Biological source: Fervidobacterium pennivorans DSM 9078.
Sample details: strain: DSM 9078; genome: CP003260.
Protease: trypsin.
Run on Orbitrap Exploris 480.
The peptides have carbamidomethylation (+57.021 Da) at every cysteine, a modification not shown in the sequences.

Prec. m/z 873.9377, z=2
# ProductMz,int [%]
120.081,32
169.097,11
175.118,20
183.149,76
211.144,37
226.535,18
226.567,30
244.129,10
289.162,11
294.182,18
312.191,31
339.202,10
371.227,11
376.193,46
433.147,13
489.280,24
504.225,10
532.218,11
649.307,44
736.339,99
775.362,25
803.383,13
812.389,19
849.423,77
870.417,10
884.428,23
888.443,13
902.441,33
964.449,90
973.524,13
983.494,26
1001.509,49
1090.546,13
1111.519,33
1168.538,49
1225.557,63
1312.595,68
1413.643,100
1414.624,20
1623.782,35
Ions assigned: immonium F = 120.081 | y(1) = 175.118 | y(9) = 1090.546 | b(2) = 169.097
Peptide: PAFGGNLMATIICPER, 35%; KVEQLM[Oxidation]EYSGFSRR at M+1, 5%; anything else, 60%
More than one peptide fits the precursor and some of the fragments.
Observed mass: 1745.861 Da